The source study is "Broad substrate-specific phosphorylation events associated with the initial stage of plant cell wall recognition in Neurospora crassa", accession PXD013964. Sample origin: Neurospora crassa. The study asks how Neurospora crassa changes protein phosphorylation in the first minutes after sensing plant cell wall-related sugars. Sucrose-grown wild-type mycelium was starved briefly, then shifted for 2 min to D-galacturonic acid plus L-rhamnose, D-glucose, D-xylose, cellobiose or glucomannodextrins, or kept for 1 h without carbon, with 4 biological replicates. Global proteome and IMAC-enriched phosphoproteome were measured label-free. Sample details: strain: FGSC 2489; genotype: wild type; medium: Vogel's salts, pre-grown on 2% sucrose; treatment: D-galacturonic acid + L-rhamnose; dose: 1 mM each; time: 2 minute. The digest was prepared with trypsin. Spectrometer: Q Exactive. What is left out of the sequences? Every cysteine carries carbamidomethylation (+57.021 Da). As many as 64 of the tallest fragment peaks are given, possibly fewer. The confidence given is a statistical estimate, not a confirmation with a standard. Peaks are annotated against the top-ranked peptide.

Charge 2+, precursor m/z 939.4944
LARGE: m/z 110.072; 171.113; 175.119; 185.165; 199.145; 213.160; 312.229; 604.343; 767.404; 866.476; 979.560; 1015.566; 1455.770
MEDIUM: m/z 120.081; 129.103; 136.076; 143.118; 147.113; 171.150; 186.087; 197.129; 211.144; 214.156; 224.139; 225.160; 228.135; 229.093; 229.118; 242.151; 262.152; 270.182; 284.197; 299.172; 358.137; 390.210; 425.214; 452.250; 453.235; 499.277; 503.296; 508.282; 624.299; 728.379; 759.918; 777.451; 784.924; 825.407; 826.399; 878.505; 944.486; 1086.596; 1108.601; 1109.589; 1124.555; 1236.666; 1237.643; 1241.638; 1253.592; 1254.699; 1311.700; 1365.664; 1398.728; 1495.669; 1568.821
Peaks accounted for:
ion	m/z
y1 +R	175.119
y2 +S	262.152
y3 +Y	425.214
y7	825.407
y10 +GEI	1124.555
y11 +E	1253.592
b2 +VA	171.113
b3 +V	270.182
a2	143.118
immonium Y	136.076
Interpretation: VAVLGGQEGEITALDYSR - 90%
Intensity explained: 18% | Cleavages seen: 8 of 17 | Observed mass: 1876.974 Da
Probably co-isolated: VLANNEQEIVYTLQSR (2+, m/z 938.99): b2 213.160, b3 284.197, y3 390.210, y4 503.296, y5 604.343, y6 767.404, y7 866.476, y8 979.560, y9 1108.601, y10 1236.666